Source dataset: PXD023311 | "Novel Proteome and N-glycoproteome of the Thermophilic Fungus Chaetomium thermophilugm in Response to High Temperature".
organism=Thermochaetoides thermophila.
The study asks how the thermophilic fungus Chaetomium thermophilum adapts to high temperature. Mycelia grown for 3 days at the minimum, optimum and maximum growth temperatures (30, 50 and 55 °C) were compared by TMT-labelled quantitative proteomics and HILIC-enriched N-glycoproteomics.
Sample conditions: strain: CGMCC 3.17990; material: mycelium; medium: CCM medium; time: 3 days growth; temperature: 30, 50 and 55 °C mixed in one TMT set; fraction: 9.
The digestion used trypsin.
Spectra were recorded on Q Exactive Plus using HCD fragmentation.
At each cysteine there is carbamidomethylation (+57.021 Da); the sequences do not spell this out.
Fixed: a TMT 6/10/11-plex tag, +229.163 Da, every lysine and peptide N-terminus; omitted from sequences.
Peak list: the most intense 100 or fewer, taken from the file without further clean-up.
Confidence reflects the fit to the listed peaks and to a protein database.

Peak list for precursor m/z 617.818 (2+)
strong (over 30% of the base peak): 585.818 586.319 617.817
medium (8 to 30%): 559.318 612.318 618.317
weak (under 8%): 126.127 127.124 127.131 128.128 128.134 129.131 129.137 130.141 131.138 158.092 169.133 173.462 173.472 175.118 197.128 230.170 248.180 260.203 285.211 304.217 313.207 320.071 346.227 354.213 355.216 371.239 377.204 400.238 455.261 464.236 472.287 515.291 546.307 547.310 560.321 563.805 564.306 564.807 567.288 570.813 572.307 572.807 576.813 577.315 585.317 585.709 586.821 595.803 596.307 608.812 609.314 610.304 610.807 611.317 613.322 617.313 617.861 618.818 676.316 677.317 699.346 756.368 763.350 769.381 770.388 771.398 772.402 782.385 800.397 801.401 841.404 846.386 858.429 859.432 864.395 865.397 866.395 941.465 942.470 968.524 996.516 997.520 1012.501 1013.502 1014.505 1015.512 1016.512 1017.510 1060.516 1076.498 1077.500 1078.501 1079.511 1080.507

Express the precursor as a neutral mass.
Using (m/z − 1.00728) × 2, the mass is 1233.621 Da.

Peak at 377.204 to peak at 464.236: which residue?
The gap equals 87.032 and corresponds to serine (S), which has a residue mass of 87.032.

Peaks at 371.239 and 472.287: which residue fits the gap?
Subtraction gives 101.048, which matches the residue mass of threonine (T) (101.048).

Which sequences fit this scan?
#1 M(+15.99)SPDSTPVR (confidence 0.99)

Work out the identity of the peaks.
126.127 (reporter ion), 127.124 (reporter ion), 127.131 (reporter ion), 128.128 (reporter ion), 128.134 (reporter ion), 129.131 (reporter ion), 129.137 (reporter ion), 130.141 (reporter ion), 131.138 (reporter ion), 158.092 (y1-NH3), 175.118 (y1), 230.170 (cleaved tag), 354.213 (y3-NH3), 355.216 (y3-NH3 iso1), 371.239 (y3), 377.204 (b1), 400.238 (b2-CH4SO), 455.261 (y4-NH3), 464.236 (b2), 472.287 (y4), 559.318 (y5), 560.321 (y5 iso1), 585.818 (precursor-CH4SO++), 586.319 (precursor-CH4SO++ iso1), 586.821 (precursor-CH4SO++ iso2), 608.812 (precursor-H2O++), 609.314 (precursor-H2O++ iso1), 612.318 (b4-CH4SO), 613.322 (b4-CH4SO iso1), 617.817 (precursor++), 618.317 (precursor++ iso1), 618.818 (precursor++ iso2), 676.316 (b4), 677.317 (b4 iso1), 699.346 (b5-CH4SO), 763.350 (b5), 771.398 (y7), 772.402 (y7 iso1), 800.397 (b6-CH4SO), 801.401 (b6-CH4SO iso1), 841.404 (y8-NH3), 846.386 (b6-H2O), 858.429 (y8), 859.432 (y8 iso1), 864.395 (b6), 865.397 (b6 iso1), 996.516 (b8-CH4SO), 997.520 (b8-CH4SO iso1), 1060.516 (b8)

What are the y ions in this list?
y1, y3, y4, y5, y7 and y8.

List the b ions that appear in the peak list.
b1, b2, b4, b5, b6 and b8.

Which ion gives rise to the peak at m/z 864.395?
The peak at m/z 864.395 comes from b6, that is, the first 6 residues (MSPDST), charge 1+.